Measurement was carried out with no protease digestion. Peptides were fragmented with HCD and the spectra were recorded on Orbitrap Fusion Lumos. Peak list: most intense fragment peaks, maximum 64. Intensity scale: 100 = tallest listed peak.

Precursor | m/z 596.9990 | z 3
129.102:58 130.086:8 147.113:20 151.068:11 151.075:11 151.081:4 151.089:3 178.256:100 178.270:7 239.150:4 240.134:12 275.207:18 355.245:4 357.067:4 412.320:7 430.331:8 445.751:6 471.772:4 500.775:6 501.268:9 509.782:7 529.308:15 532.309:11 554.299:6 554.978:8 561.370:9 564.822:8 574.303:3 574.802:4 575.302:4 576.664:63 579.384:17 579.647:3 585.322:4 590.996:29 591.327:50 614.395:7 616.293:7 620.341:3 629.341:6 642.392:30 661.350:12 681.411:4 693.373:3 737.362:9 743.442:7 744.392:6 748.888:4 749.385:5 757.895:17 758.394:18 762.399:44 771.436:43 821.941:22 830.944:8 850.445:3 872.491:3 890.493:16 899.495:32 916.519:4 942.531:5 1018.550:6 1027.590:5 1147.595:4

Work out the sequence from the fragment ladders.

The neutral mass of the precursor (m/z 596.9990, 3+) is 1787.975 Da.

The y-ion series, read from the C-terminus, with a start of 19.018 (water plus a proton):
y1 147.113: +128.095 = K
y2 275.207: +128.094 = K
y? 532.309: +257.102 = maybe A + W, or E + Q; order not shown
y? 661.350: +129.041 = E
y? 762.399: +101.049 = T
y? 890.493: +128.094 = K
y? 1018.550: +128.057 = Q
y? 1147.595: +129.045 = E
Subtract the last y ion from the whole peptide (MH+): 641.39 = a gap of unknown composition

In the b series, reading runs from the N-terminus and begins at a proton (1.007):
b? 355.245: +354.238 = a gap of unknown composition
b? 529.308: +174.063 = maybe A + C, or S + S; order not shown
b? 642.392: +113.084 = L/I
b? 771.436: +129.044 = E
b? 899.495: +128.059 = Q
b? 1027.590: +128.095 = K

The steps fix [354.238 Da][174.063 Da]LEQKTE[257.102 Da]KK, where a mass stands for residues that they leave open. Mass does not tell L from I, so L stands for either.

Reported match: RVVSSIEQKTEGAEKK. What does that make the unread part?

354.238 = RVV (calculated 354.238)
174.063 = SS (calculated 174.064)
257.102 = GAE (calculated 257.101)
Total: 1787.974 Da calculated, 1787.975 Da from the precursor.

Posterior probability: 0.99
What each peak is: y1 +K at 147.113, y2 +K at 275.207, y5 +GAE at 532.309, y6 +E at 661.350, y7 +T at 762.399, y8 +K at 890.493, y8 2+ at 445.751, y9 +Q at 1018.550, y9 2+ at 509.782, y10 +E at 1147.595, y10 2+ at 574.303, b3 +RVV at 355.245, b5 +SS at 529.308, b6 +I at 642.392, b7 +E at 771.436, b8 +Q at 899.495, b9 +K at 1027.590, b10 2+ +T at 564.822, b11 2+ +E at 629.341, b13 2+ +GA at 693.373, b14 2+ +E at 757.895, b15 2+ +K at 821.941, y1-H2O at 129.102, y1-NH3 at 130.086, y7-H2O at 744.392, y8-H2O at 872.491, y9-H2O 2+ at 500.775, y9-NH3 2+ at 501.268, b2-NH3 at 239.150, b11-H2O 2+ at 620.341, b14-H2O 2+ at 748.888, b14-NH3 2+ at 749.385, a6 at 614.395, a7 at 743.442, parent-H2O 3+ at 590.996, parent-NH3 3+ at 591.327, y10 2+ M+1 at 574.802, y10 2+ M+2 at 575.302, b14 2+ M+1 at 758.394